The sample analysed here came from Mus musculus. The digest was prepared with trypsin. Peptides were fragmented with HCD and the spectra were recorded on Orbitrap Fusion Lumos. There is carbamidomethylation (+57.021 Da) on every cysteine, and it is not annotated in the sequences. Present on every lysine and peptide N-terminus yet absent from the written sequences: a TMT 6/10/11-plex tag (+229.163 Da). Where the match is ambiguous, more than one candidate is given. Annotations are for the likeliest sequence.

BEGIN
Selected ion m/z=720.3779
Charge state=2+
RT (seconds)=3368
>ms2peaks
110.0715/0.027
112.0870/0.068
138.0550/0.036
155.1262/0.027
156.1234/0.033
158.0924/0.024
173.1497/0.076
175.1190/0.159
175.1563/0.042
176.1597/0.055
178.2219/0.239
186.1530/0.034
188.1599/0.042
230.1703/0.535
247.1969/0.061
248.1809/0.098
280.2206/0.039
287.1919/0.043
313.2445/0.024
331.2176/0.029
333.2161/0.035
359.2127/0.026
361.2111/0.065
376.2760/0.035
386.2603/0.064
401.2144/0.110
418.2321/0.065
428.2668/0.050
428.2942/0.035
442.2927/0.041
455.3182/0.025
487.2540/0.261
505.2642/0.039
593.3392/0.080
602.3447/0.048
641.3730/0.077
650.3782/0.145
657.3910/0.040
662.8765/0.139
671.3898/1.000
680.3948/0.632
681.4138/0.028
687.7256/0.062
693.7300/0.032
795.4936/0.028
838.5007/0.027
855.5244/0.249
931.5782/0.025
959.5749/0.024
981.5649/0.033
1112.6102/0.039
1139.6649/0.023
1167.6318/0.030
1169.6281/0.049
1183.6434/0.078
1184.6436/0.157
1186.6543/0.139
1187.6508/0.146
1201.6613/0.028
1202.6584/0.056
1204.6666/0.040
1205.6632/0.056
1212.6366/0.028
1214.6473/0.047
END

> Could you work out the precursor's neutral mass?
1438.741 Da = 2 × (m/z − 1.00728).

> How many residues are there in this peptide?
8 amino acid residues.

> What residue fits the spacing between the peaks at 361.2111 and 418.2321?
Observed 57.0210, residue mass 57.0215, matched to glycine (G).

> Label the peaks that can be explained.
175.1190 y1+
401.2144 y3+
855.5244 y5+
428.2668 y5++
361.2111 b1+
418.2321 b2+
158.0924 y1-NH3+
838.5007 y5-NH3+
981.5649 y7-H3PO4+
487.2540 b3-H3PO4+
333.2161 a1+
671.3898 precursor-H3PO4++
681.4138 internal PKPE
112.0870 imm(R-NH3)
230.1703 intact tag

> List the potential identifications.
1. MGS(ph)PKPER - firm

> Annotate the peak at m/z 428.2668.
m/z 428.2668 = y5++; the last 5 residues (PKPER), charge 2+.